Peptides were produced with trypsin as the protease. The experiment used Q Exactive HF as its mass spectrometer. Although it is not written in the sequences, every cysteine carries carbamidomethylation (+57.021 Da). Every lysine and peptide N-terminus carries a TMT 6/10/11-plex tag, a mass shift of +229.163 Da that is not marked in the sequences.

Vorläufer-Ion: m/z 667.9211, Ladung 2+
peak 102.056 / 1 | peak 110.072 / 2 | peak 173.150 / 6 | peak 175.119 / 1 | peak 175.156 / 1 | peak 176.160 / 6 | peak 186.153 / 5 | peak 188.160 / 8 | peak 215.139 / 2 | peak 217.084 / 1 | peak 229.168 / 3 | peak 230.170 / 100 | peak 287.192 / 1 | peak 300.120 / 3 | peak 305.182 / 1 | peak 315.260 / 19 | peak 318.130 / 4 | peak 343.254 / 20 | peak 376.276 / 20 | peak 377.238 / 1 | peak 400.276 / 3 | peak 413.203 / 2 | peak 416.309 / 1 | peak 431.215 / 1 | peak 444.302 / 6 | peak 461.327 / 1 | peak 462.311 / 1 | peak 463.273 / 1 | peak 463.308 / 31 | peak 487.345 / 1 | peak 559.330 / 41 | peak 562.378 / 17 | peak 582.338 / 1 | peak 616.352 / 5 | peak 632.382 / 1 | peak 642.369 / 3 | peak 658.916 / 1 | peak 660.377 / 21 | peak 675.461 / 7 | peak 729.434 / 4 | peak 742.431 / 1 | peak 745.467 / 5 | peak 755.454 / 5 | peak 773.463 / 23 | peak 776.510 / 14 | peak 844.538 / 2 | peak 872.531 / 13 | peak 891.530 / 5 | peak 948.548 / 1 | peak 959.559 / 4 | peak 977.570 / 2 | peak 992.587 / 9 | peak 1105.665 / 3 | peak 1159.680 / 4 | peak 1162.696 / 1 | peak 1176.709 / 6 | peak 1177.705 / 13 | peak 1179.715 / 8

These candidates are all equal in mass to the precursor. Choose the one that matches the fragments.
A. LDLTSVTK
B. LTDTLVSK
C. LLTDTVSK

B, sequence LTDTLVSK. Counting the matched b and y ions gives 4 for A, 14 for B and 8 for C.

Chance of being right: 0.99
Peak assignments: whole tag = 230.17, b3 = 559.33, y2 = 463.31, b5 = 773.46, b4 = 660.38, y1 = 376.28, b1 = 343.25, a1 = 315.26, y3 = 562.38, y5 = 776.51, b6 = 872.53, y7 = 992.59, y4 = 675.46, b2 = 444.30, y6 = 891.53, b5-H2O = 755.45, a5 = 745.47, internal TDT = 318.13, b7 = 959.56, b4-H2O = 642.37, internal TDT-H2O = 300.12, a6 = 844.54, internal TL = 215.14, a4 = 632.38, precursor-H2O++ = 658.92, a2 = 416.31, internal TDTL = 431.22, internal TD = 217.08